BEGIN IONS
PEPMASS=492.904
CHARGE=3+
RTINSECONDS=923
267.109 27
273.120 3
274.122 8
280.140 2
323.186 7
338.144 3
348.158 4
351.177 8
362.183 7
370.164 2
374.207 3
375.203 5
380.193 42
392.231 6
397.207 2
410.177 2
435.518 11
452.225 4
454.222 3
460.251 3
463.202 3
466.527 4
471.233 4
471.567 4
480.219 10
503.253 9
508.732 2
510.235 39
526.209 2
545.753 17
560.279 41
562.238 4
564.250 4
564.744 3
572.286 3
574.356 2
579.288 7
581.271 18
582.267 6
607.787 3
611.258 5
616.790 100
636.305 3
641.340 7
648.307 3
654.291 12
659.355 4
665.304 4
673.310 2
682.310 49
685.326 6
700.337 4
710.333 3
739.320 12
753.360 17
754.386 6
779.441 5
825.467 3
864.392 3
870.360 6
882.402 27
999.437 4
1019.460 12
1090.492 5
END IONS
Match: LMAAAHEVC(cam)PYSK, 99%
Modifications: carbamidomethylation on C9
From protein: Organic hydroperoxide resistance protein (ohr, Q1DEK0)
Organism: Myxococcus xanthus
Measured neutral mass: 1475.690 Da
What each peak is:
267.109 → HE internal
274.122 → MAA internal
280.140 → AAH internal
338.144 → AHE internal
348.158 → PYS internal
351.177 → AAAH internal
397.207 → y3+
510.235 → y8++
526.209 → HEVC(cam) internal
545.753 → y9++
581.271 → y10++
607.787 → y11-H2O++
616.790 → y11++
654.291 → y5+
673.310 → y12-H2O++
682.310 → y12++
753.360 → y6+
864.392 → y7-H2O+
882.402 → y7+
1019.460 → y8+
1090.492 → y9+

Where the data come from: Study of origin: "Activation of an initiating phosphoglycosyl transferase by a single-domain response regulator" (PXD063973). The sample was taken from Myxococcus xanthus DK 1622. Protease for the digest: trypsin. Acquisition details: instrument Orbitrap Exploris 480, fragmentation HCD.